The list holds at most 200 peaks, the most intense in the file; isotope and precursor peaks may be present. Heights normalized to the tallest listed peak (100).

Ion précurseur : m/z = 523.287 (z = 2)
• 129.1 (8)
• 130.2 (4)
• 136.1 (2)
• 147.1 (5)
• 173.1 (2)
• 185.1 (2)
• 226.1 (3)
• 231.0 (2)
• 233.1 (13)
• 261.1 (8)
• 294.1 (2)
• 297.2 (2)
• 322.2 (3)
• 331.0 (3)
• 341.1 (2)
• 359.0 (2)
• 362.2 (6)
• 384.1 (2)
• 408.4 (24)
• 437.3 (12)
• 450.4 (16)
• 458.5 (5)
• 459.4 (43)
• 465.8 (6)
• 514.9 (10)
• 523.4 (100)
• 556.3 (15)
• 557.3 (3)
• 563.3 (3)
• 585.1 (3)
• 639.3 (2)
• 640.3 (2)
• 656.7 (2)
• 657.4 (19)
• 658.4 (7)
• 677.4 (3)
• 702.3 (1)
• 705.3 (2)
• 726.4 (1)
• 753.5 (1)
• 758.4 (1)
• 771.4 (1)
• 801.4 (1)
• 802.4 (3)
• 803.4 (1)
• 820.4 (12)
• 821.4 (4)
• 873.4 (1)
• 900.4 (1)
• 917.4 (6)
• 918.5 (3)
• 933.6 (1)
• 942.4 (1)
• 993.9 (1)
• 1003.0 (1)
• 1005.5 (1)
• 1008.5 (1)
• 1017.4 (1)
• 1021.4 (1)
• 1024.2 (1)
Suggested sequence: GAPYTPQALK - secure, 99%
Modified residues: none
Formula: C48H76N12O14
Backbone bonds with an ion: 5 of 9
Organism: Mus musculus
Order not fixed by the main ion series: G1-A2, P6-L9
What each peak is: immonium Y 136.1; y1 147.1; b3 226.1; y8-H2O^2+ 450.4; y4 or y8^2+ 459.4; y5 556.3; y5 M+1 557.3; y6-H2O 639.3; y6 657.4; y6 M+1 658.4; a8 758.4; y7-H2O 802.4; y7 820.4; y7 M+1 821.4; y8-NH3 900.4; y8 917.4; y8 M+1 918.5

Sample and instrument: The sample is from Mus musculus. Recorded for this sample: strain: Swiss; material: brain synaptic membrane fraction; time: postnatal day 15; extract: co-immunoprecipitation, on-bead tryptic digest. Proteolysis: trypsin. Note that the data were acquired on Orbitrap Fusion with HCD fragmentation. Fragments were measured at unit resolution, so match them within 0.5 m/z.